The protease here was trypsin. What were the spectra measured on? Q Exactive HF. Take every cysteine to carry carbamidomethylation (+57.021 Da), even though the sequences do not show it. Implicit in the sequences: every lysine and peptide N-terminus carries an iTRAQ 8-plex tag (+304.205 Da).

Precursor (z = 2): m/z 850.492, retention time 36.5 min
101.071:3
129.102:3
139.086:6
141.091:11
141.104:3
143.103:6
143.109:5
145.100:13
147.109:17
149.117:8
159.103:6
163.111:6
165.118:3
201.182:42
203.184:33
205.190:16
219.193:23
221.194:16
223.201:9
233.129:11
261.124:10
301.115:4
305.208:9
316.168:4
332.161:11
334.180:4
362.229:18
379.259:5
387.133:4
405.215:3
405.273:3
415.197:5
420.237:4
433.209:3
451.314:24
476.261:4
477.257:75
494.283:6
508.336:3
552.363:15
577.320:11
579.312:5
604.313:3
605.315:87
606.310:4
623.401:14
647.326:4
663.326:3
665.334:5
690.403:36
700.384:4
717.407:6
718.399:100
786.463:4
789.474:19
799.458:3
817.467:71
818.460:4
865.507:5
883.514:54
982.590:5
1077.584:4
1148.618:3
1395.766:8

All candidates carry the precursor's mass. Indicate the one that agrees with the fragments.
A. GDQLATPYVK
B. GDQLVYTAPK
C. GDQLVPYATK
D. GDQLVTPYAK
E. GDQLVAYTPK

GDQLVPYATK (C). Matches (b and y ions) = 6 for A, 8 for B, 13 for C, 8 for D and 8 for E.

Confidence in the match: 99%
Marked peaks:
101.071	Q immonium
233.129	PY-CO internal
261.124	PY internal
305.208	whole tag
332.161	PYA internal
362.229	b1
433.209	PYAT internal
451.314	y1
477.257	b2
552.363	y2
577.320	a3
605.315	b3
623.401	y3
690.403	a4
700.384	b4-H2O
718.399	b4
786.463	y4
789.474	a5
799.458	b5-H2O
817.467	b5
865.507	y5-H2O
883.514	y5
982.590	y6
1077.584	b7
1148.618	b8